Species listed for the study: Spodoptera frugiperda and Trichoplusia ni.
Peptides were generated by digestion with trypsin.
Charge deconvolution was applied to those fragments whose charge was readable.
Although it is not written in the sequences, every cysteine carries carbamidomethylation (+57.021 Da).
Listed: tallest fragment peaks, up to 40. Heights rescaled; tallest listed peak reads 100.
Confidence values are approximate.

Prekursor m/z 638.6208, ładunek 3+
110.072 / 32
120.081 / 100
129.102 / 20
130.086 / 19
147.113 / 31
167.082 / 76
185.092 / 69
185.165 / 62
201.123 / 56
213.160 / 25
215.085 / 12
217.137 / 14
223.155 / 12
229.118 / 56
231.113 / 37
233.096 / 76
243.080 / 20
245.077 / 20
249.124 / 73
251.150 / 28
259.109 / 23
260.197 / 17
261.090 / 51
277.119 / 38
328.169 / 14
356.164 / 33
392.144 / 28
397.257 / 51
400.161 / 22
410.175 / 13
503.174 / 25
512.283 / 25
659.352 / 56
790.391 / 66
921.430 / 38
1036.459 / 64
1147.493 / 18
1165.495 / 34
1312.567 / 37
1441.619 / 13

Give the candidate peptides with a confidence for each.
EMIVEFEDMMFDHLK
Certainty: 99%
Other possibilities: -

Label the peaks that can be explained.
{"110.07": "H immonium", "120.08": "F immonium", "129.10": "y1-H2O", "130.09": "y1-NH3", "147.11": "y1", "185.17": "internal IV-CO", "201.12": "internal VE-CO", "213.16": "internal IV", "223.16": "internal HL-CO", "229.12": "internal VE", "233.10": "a2", "243.08": "b2-H2O", "245.08": "internal ED", "249.12": "internal EF-CO", "251.15": "internal HL", "259.11": "internal EF-H2O", "260.20": "y2", "261.09": "b2", "277.12": "internal EF", "356.16": "b3-H2O", "392.14": "internal FED", "397.26": "y3", "400.16": "internal FDH", "512.28": "y4", "659.35": "y5", "790.39": "y6", "921.43": "y7", "1036.46": "y8", "1147.49": "y9-H2O", "1165.50": "y9", "1312.57": "y10", "1441.62": "y11"}

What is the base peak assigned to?
m/z: 120.081 | Ion: F immonium | Description: the immonium ion of phenylalanine

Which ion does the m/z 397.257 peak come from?
That peak, m/z 397.257, is y3: the last 3 residues (HLK), charge 1+.

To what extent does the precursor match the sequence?
Compared with the calculated m/z (638.6209), the error amounts to -0.2 ppm.

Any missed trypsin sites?
No missed cleavages.